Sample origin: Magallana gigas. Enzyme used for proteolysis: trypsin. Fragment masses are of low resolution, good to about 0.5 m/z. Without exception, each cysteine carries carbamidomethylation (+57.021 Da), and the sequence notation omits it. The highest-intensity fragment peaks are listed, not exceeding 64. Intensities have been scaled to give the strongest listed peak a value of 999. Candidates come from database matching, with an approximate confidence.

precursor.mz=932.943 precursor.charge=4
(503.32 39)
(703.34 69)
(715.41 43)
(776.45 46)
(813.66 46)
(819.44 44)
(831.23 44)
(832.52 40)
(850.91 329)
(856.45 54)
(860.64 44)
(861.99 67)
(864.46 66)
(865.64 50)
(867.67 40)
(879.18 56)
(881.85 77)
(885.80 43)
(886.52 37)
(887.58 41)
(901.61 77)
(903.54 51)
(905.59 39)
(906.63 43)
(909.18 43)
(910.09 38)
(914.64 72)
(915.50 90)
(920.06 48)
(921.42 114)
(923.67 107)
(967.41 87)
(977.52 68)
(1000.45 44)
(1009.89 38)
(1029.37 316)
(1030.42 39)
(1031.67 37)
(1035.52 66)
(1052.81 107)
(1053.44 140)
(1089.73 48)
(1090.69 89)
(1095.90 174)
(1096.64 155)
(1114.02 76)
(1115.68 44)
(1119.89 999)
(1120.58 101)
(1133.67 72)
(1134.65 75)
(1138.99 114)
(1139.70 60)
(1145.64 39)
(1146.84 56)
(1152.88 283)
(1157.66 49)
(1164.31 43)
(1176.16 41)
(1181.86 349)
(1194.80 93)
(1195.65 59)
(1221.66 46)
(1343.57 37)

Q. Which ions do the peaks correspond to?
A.
m/z 715.41: y(6)
m/z 901.61: y(8) +DA
m/z 909.18: y(16)^2
m/z 977.52: y(17)^2 +H
m/z 1164.31: y(20)^2 +PYL
m/z 967.41: y(25)^3
m/z 1029.37: y(26)^3 +W
m/z 1052.81: y(27)^3 +A
m/z 1095.90: y(28)^3 +E
m/z 1152.88: y(30)^3 +VA
m/z 1181.86: y(31)^3 +S
m/z 1145.64: b(11)
m/z 1221.66: b(21)^2
m/z 923.67: y(24)-18^3
m/z 915.50: a(9)
m/z 1119.89: y(29)^3 or b(30)^3

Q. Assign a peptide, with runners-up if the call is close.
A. DASVAEAWLMAQEPYLHNHDYGDTLDAVENLIK
Confidence in the match: secure

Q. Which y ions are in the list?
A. y6, y8, y16, y17, y20, y25, y26, y27, y28, y30 and y31.

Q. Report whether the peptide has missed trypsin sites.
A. None.

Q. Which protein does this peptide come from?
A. Spectrin beta chain (CGI_10013845, K1QFR9), residues 2021 to 2053 (shared; other genes: 1).